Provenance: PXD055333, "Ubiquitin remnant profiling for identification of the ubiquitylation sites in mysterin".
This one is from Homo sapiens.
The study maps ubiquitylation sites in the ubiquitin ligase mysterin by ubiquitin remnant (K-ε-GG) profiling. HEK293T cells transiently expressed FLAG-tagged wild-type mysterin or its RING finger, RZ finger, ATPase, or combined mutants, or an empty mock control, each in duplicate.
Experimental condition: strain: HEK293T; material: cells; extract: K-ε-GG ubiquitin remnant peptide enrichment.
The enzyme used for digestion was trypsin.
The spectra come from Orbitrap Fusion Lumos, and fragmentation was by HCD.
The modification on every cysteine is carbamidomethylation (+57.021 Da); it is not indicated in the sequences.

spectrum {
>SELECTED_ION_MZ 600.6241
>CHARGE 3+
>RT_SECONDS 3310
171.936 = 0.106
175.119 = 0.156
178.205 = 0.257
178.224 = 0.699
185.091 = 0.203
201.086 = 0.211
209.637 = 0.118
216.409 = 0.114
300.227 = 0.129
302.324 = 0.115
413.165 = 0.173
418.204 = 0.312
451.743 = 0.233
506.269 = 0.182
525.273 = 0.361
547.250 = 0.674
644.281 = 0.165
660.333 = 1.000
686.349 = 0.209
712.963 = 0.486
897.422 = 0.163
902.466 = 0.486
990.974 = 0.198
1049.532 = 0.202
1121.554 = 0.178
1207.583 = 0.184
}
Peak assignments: 175.119 (y1), 418.204 (y3), 547.250 (y4), 660.333 (y5), 902.466 (y6), 451.743 (y6 2+), 1049.532 (y7), 525.273 (y7 2+), 1207.583 (y9), 413.165 (b4-NH3), 201.086 (int AE)
Sequence: QTAEYSAFK[+114.0429]LENER
Match probability: 0.99
Next best: none found
Monoisotopic mass: 1798.8486 Da | Error: +1.0 ppm | Matched intensity: 55% | Protein: Outer dense fiber protein 2 (ODF2, Q5BJF6) | Order not fixed by the main ion series: Q1-Y5, S6-A7, N12-E13